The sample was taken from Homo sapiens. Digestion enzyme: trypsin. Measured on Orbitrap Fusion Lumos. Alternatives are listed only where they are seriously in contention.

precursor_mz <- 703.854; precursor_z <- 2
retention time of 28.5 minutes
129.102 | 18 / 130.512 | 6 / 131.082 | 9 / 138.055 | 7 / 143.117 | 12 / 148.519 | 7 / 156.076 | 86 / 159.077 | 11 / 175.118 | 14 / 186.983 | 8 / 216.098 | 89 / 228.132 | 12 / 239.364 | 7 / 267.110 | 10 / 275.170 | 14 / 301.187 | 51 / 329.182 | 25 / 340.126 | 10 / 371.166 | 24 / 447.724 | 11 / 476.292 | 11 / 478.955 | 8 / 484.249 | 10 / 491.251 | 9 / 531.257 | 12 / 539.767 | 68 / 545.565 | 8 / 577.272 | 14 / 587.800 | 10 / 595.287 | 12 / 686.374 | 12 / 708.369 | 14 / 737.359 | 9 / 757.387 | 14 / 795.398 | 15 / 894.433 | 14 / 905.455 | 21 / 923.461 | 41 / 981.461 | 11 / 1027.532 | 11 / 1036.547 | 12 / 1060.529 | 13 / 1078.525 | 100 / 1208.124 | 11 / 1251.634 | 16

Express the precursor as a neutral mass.
The calculation (m/z − 1.00728) × 2 returns 1405.693 Da.

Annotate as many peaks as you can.
- a2, 131.082
- y1, 156.076
- b2, 159.077
- b3, 216.098
- y2-17, 267.110
- a4, 301.187
- b4, 329.182
- y3, 371.166
- y8^2, 447.724
- y4, 484.249
- y10-17^2, 531.257
- y10^2, 539.767
- y11-17^2, 587.800
- int PSHSSV, 595.287
- b8, 737.359
- y7, 757.387
- y8, 894.433
- b10-18, 905.455
- b10, 923.461
- y9, 981.461
- b11, 1036.547
- y10-18, 1060.529
- y10, 1078.525
- b13, 1251.634

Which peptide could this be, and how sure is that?
SAGLPSHSSVISQH
Confidence: 0.99